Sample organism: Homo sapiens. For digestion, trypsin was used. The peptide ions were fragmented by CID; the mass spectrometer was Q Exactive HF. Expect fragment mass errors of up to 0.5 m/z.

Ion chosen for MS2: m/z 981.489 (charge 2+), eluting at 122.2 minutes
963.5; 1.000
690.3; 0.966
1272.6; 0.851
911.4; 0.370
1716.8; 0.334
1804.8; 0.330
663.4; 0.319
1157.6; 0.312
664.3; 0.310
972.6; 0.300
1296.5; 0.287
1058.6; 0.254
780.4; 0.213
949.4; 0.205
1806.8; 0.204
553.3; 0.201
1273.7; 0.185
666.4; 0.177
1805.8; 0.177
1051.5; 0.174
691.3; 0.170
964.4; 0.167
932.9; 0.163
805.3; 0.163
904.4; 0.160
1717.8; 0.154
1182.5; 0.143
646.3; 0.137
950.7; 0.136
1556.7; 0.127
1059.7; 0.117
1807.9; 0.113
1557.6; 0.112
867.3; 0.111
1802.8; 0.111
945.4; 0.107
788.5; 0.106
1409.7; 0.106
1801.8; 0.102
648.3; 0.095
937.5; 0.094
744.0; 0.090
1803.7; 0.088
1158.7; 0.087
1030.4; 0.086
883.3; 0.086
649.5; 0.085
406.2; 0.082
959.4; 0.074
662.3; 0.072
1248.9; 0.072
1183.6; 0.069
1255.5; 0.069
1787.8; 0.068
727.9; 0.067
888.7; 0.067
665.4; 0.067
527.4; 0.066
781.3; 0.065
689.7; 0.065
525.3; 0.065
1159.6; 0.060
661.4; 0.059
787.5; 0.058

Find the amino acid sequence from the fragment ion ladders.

The 2+ precursor ion, m/z 981.489, has neutral mass 1960.963 Da.

y ladder as read from the C-terminus, with water plus a proton (19.018) as the base:
y(n) 690.3: +671.3 = a gap that this step does not resolve
y(n) 805.3: +115.0 = D
y(n) 904.4: +99.1 = V
y(n) 1051.5: +147.1 = F
y(n) 1182.5: +131.0 = M
y(n) 1296.5: +114.0 = N
y(n) 1409.7: +113.2 = L/I
y(n) 1556.7: +147.0 = F
Mass difference, last y ion to MH+: 405.3 = T with the terminal +304.21

Reading the b ions from the N-terminus, with a proton (1.007) as the start:
b1 406.2: +405.2 = T with the terminal +304.21
b2 553.3: +147.1 = F
b3 666.4: +113.1 = L/I
b4 780.4: +114.0 = N
b5 911.4: +131.0 = M
b6 1058.6: +147.2 = F
b7 1157.6: +99.0 = V
b8 1272.6: +115.0 = D
b(n) 1716.8: +444.2 = a gap that this step does not resolve
b(n) 1787.8: +71.0 = A
From the last b ion to the whole peptide (MH+ - H2O): 156.2 = R

Combined: (+304.21)-TFLNMFVD<gap 444.2>AR. These steps give only the mass of each gap. L = Leu or Ile.

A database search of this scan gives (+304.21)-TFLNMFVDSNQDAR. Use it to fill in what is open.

The gap of 444.2 is SNQD, calculated 444.160.
The peptide's calculated mass is 1960.964 Da.

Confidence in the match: almost certain
Fragment matches: [(406.2, "b1"), (525.3, "a2"), (553.3, "b2"), (648.3, "b3-H2O"), (666.4, "b3"), (690.3, "y6"), (691.3, "y6 13C"), (780.4, "b4"), (781.3, "b4 13C"), (787.5, "y7-H2O"), (805.3, "y7"), (904.4, "y8"), (911.4, "b5"), (972.6, "precursor-H2O²⁺"), (1051.5, "y9"), (1058.6, "b6"), (1059.7, "b6 13C"), (1157.6, "b7"), (1158.7, "b7 13C"), (1182.5, "y10"), (1183.6, "y10 13C"), (1255.5, "b8-NH3"), (1272.6, "b8"), (1273.7, "b8 13C"), (1296.5, "y11"), (1409.7, "y12"), (1556.7, "y13"), (1557.6, "y13 13C"), (1716.8, "b12"), (1717.8, "b12 13C"), (1787.8, "b13")]